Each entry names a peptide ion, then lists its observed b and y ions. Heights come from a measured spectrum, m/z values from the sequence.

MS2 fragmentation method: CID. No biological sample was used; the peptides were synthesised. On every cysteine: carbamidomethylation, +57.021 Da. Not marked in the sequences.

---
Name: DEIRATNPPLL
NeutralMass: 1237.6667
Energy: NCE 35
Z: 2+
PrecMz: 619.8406
MZ: [342.239, 439.292, 449.225, 497.751, 514.262, 553.334, 554.293, 686.347, 725.419, 800.390, 881.520, 897.442]
I: [2, 94, 1, 6, 2, 3, 52, 4, 1, 100, 2, 2]
ann: ["y3", "y4", "b8(2+)", "b9(2+)", "b4", "y5", "b10(2+)", "b6", "y7", "b7", "y8", "b8"]

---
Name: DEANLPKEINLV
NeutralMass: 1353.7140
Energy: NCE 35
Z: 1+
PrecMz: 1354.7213
MZ: [430.157, 543.241, 640.294, 715.435, 768.389, 812.488, 897.431, 925.572, 1010.515, 1039.615, 1110.652, 1124.558, 1237.642, 1239.694]
I: [2, 11, 2, 2, 3, 100, 31, 13, 45, 8, 22, 22, 41, 36]
ann: ["b4", "b5", "b6", "y6", "b7", "y7", "b8", "y8", "b9", "y9", "y10", "b10", "b11", "y11"]

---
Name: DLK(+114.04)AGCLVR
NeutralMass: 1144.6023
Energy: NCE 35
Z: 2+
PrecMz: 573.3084
MZ: [175.119, 229.118, 274.187, 387.271, 436.718, 459.253, 471.256, 486.253, 515.795, 542.293, 547.302, 599.315, 604.324, 675.361, 759.345, 872.429, 917.499, 971.498]
I: [6, 1, 6, 4, 3, 100, 69, 2, 31, 32, 10, 3, 47, 99, 3, 4, 8, 15]
ann: ["y1", "b2", "y2", "y3", "b7(2+)", "y7(2+)", "b3", "b8(2+)", "y8(2+)", "b4", "y4", "b5", "y5", "y6", "b6", "b7", "y7", "b8"]

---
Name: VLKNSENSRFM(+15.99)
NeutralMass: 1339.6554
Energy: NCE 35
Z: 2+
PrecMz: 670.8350
MZ: [213.160, 313.122, 341.255, 455.298, 469.223, 514.778, 542.330, 556.255, 564.759, 588.312, 621.301, 785.415, 799.340, 872.447, 886.372, 1000.415, 1028.548, 1128.510, 1175.617]
I: [3, 3, 3, 13, 5, 2, 4, 26, 100, 14, 30, 5, 8, 2, 30, 56, 9, 6, 3]
ann: ["b2", "y2", "b3", "b4", "y3", "b9(2+)", "b5", "y4", "y9(2+)", "b10(2+)", "y10(2+)", "b7", "y6", "b8", "y7", "y8", "b9", "y9", "b10"]

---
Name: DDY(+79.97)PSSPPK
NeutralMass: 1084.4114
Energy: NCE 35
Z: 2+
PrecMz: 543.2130
MZ: [231.061, 244.166, 341.218, 428.250, 474.091, 485.700, 515.282, 571.144, 612.335, 658.176, 745.208, 842.260, 855.365, 939.313]
I: [6, 5, 55, 17, 56, 8, 4, 1, 100, 2, 9, 1, 25, 2]
ann: ["b2", "y2", "y3", "y4", "b3", "y8(2+)", "y5", "b4", "y6", "b5", "b6", "b7", "y7", "b8"]